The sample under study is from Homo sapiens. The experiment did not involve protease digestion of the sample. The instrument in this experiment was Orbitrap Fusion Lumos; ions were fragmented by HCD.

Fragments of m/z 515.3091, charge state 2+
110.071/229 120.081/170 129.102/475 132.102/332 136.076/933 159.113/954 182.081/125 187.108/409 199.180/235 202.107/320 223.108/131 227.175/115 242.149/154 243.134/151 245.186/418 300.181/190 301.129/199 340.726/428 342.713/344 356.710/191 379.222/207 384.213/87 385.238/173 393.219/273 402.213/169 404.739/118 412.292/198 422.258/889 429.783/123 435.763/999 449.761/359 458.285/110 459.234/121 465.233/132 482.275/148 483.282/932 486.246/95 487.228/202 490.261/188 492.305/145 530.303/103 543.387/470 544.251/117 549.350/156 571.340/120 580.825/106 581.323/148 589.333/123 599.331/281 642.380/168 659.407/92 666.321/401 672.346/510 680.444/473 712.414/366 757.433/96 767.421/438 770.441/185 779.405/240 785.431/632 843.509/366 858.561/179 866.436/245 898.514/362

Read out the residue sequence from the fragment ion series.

Precursor m/z = 515.3091, charge = 2+, neutral mass = 1028.604 Da.

y fragments, read from the C-terminus, starting with one water and one proton (19.018):
y1 132.102: +113.084 = L/I
y2 245.186: +113.084 = L/I
y 543.387: +298.201 = a gap of unknown composition
y 680.444: +137.057 = H
y 843.509: +163.065 = Y
Delta mass, final y ion to intact peptide (MH+): 186.10 = a gap (could be S + V, in either order)

The b-ion series, read from the N-terminus, with a start of 1.007 (one proton):
b2 187.108: +186.101 = a gap (could be S + V, in either order)
b4 487.228: +300.120 = a gap (could be H + Y, or N + W, in either order)
b5 544.251: +57.023 = G
b6 672.346: +128.095 = K
b7 785.431: +113.085 = L/I
b8 898.514: +113.083 = L/I
Going from the last b ion to the whole peptide (MH+ minus water): 113.09 = L/I

What the steps support is <186.101>YHGKLLL; they leave the rest open. Leu and Ile weigh the same, so both are written L.

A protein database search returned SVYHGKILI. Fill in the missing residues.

SV weighs 186.100, for the gap of 186.101.
The peptide's calculated mass is 1028.602 Da.

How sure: confident
Fragment matches: 159.113: a2; 136.076: imm(Y); 422.258: y7^2+; 785.431: b7; 672.346: b6; 680.444: y6; 543.387: y5; 767.421: b7-18; 340.726: y6^2+; 245.186: y2; 187.108: b2; 843.509: y7; 898.514: b8; 449.761: b8^2+; 132.102: y1; 393.219: b7^2+; 110.071: imm(H); 487.228: b4; 301.129: internal YH; 412.292: internal GKIL; 459.234: a4; 544.251: b5; 227.175: y2-18; 757.433: a7; 486.246: internal YHGK; 384.213: b7-18^2+